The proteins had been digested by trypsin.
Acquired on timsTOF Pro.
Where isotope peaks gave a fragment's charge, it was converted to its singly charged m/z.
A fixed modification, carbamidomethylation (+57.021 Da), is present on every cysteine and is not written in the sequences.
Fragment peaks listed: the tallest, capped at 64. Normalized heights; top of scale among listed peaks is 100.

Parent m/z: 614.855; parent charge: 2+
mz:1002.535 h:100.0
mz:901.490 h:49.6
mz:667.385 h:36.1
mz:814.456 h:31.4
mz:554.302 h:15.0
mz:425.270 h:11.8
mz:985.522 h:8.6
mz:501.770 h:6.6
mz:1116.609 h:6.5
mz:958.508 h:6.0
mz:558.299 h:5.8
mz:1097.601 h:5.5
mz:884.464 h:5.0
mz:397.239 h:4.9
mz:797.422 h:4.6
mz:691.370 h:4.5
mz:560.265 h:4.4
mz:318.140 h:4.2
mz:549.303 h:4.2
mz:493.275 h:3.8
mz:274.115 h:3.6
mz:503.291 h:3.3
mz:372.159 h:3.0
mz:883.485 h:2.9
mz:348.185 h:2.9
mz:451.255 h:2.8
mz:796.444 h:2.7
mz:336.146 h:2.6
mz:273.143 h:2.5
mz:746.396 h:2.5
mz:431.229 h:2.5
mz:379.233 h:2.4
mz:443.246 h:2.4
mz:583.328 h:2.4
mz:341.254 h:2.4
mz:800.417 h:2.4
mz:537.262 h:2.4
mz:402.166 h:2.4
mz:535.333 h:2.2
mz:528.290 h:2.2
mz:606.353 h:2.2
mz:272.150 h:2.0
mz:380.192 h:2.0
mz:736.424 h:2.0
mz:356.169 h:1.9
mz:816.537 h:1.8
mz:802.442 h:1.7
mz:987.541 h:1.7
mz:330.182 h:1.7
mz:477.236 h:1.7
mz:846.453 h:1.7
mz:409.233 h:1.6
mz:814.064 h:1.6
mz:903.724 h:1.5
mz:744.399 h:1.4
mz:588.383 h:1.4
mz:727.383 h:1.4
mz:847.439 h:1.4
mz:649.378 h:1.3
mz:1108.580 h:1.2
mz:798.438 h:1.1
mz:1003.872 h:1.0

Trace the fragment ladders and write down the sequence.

Precursor m/z 614.855, charge 2+, neutral mass 1227.695 Da.

Start at 19.018 (water plus a proton) and follow the y series from the C-terminus:
y(n) 554.302: +535.284 = unidentified residues
y(n) 667.385: +113.083 = L/I
y(n) 814.456: +147.071 = F
y(n) 901.490: +87.034 = S
y(n) 1002.535: +101.045 = T
From the last y ion to the intact peptide (MH+): 226.17 = a mass that would fit L/I + L/I

Combined: {226.17}TSFL{535.284}. These steps give only the mass of each gap. L is written for L/I.

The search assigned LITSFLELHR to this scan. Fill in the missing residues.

226.17: LI, 226.168 by calculation
535.284: ELHR, 535.287 by calculation
Calculated mass 1227.698 Da; observed 1227.695 Da.

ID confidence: 99%
Explained peaks: y8 at 1002.535, y7 at 901.490, y5 at 667.385, y6 at 814.456, y4 at 554.302, y8-NH3 at 985.522, y8++ at 501.770, y9-H2O at 1097.601, y7-NH3 at 884.464, b4-H2O at 397.239, y6-NH3 at 797.422, y9-H2O++ at 549.303, int(LELH) at 493.275, y7-H2O at 883.485, y7++ at 451.255, y6-H2O at 796.444, int(ELH) at 380.192, int(SFLE) at 477.236, y5-H2O at 649.378